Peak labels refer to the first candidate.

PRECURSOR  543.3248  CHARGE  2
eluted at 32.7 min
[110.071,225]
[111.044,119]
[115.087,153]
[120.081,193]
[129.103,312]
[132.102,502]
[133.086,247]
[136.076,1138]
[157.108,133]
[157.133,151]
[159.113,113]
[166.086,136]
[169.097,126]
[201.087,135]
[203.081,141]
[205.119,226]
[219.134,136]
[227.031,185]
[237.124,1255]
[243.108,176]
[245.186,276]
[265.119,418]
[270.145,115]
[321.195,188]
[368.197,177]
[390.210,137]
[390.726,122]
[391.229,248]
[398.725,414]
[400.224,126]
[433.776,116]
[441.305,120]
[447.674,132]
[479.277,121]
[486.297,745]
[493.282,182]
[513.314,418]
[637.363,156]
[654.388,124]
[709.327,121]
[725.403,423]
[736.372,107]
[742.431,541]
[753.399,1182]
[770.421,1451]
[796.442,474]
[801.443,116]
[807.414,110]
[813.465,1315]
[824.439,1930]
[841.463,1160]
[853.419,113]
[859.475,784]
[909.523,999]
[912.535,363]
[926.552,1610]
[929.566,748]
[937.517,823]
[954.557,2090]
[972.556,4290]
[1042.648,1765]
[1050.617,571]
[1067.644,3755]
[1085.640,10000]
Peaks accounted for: y1 = 132.10, y2 = 245.19, y7 = 801.44, y8++ = 479.28, b3 = 441.31, b5++ = 321.20, b6 = 770.42, b7 = 841.46, b8 = 954.56, b6-NH3 = 753.40, b7-NH3 = 824.44, b8-NH3 = 937.52, a6 = 742.43, a7 = 813.47, a8 = 926.55, parent = 1085.64
Sequence: KRREAEALL
Probability: 99%
Not ruled out: nothing close
Monoisotopic mass: 1084.6353 Da
Precursor mass error: -0.2 ppm
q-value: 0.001

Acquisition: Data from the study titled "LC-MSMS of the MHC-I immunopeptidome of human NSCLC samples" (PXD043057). Source species: Homo sapiens. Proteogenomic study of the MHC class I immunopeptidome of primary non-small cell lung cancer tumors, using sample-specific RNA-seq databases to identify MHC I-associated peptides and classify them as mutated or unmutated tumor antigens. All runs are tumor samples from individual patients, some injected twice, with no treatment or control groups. Experimental condition: material: lung tumor tissue; clinical group: non-small cell lung carcinoma; extract: MHC class I immunoprecipitation (W6/32), eluted peptides. Note that the peptides were measured with no protease digestion. These spectra were measured on orbitrap.